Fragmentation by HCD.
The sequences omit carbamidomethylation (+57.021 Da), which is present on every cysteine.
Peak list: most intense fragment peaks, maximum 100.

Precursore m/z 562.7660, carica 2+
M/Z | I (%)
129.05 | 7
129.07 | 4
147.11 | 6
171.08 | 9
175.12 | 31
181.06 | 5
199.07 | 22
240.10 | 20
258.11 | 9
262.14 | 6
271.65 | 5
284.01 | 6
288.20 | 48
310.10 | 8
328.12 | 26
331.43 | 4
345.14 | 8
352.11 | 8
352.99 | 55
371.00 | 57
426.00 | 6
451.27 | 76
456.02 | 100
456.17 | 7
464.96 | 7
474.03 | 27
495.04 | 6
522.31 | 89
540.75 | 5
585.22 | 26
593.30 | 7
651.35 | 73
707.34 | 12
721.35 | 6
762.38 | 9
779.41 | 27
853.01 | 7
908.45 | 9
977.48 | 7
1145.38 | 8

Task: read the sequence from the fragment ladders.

Precursor m/z 562.7660, charge 2+, neutral mass 1123.517 Da.

y series, read from the C-terminus, beginning at water plus a proton (19.018):
y1 175.12: +156.10 = R
y2 288.20: +113.08 = L/I
y3 451.27: +163.07 = Y
y4 522.31: +71.04 = A
y5 651.35: +129.04 = E
y6 779.41: +128.06 = Q
y7 908.45: +129.04 = E
Last y ion to whole peptide (MH+): 216.07 = tentatively D + T, or E + S, order unknown

These steps get as far as [216.07 Da]EQEAYLR, leaving the gaps open. Leu and Ile weigh the same, so both are written L.

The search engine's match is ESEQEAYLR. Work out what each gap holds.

216.07 = ES (calculated 216.075)
Calculated mass 1123.515 Da; observed 1123.517 Da.

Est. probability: 0.99
Peak assignments: y1 = 175.12, b2-H2O = 199.07, int(EQ-H2O) = 240.10, int(EQ) = 258.11, y2 = 288.20, b3-H2O = 328.12, int(SEQ) = 345.14, y3 = 451.27, b4-H2O = 456.17, y4 = 522.31, b5-H2O = 585.22, y5 = 651.35, y6-NH3 = 762.38, y6 = 779.41, y7 = 908.45, y8-H2O = 977.48